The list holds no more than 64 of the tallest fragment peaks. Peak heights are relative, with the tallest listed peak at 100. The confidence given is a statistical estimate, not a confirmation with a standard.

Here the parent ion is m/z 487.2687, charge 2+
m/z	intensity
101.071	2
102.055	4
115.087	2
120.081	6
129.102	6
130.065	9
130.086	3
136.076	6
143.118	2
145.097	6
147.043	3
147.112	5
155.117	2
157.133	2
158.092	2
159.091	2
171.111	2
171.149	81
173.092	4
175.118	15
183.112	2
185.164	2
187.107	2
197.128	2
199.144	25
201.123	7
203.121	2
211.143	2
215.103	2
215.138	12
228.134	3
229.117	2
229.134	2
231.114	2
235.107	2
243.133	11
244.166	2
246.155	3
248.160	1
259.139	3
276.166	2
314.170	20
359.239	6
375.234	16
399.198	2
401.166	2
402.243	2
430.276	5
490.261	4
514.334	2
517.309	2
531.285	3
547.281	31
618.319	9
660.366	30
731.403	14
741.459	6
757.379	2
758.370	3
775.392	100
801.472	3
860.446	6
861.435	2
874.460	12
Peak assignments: 775.392 y7+, 171.149 a2+, 547.281 y5+, 660.366 y6+, 199.144 b2+, 314.170 b3+, 375.234 y3+, 175.118 y1+, 874.460 y8+, 201.123 int. VT, 490.261 y4+, 758.370 y7-NH3+, 259.139 y2-NH3+, 215.103 int. VD, 143.118 int. LG-CO, 276.166 y2+, 757.379 y7-H2O+, 401.166 int. DLGD, 229.117 int. DL, 187.107 int. VD-CO, 183.112 int. VT-H2O, 171.111 int. LG, 158.092 y1-NH3+
Best match: VVDLGDVTR (confidence 99%)
Modifications: none | Theoretical neutral mass: 972.5240 Da | Mass error: -1.2 ppm | Intensity explained: 69% | Bonds covered: 8 of 8 | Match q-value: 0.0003 | Protein's organism: Marchantia polymorpha | Observed mass: 972.523 Da | Order not fixed by the main ion series: none

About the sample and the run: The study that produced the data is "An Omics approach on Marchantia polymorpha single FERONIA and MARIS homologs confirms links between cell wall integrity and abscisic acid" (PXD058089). Sample: Marchantia polymorpha. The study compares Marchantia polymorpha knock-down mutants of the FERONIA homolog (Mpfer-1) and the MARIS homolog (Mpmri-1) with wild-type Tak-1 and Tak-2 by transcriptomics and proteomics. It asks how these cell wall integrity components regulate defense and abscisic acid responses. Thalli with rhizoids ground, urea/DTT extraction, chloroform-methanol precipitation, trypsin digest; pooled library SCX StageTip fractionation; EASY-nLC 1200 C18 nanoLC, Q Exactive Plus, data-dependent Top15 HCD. Experimental condition: run type: fraction series; material: thallus with rhizoids; pooled conditions: Tak-1, Tak-2, Mpfer-1, Mpmri-1; extract: strong cation exchange fractionation; fraction: SCX fraction 5. The digest was prepared with trypsin. Data were collected with HCD fragmentation on Q Exactive Plus.